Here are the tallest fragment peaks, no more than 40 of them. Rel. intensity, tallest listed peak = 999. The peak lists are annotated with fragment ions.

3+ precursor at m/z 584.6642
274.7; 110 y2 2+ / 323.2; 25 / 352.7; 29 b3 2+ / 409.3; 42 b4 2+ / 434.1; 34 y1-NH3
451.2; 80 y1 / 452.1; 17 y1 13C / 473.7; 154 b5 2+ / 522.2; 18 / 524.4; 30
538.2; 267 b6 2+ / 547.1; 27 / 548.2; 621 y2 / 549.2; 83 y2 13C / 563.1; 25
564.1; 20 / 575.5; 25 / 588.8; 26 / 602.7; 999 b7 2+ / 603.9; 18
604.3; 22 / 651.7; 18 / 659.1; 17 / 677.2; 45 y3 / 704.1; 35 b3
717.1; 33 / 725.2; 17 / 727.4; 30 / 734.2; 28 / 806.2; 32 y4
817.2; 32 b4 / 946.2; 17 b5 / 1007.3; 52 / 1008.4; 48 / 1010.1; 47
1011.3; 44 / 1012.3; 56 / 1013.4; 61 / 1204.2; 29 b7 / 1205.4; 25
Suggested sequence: [+304.2071]-HVYLEEEPK[+304.2071]
Posterior probability: 0.99
Lower-ranked matches: n/a
Monoisotopic mass: 1750.9751 Da
Explained intensity: 79%
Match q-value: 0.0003

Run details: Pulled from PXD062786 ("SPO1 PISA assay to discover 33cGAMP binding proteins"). Sample source (organism): Bacillus phage SPO1. Conditions of this sample: material: phage-infected cell lysate; extract: soluble protein after heat treatment (PISA); multiplexed conditions: buffer control, 3′3′-cGAMP 200 µM, 3′3′-cGG 200 µM; heat gradient 48–58 °C. The proteins underwent trypsin digestion. MS/MS on Orbitrap Eclipse, fragmentation by CID. Expect fragment mass errors of up to 0.5 m/z.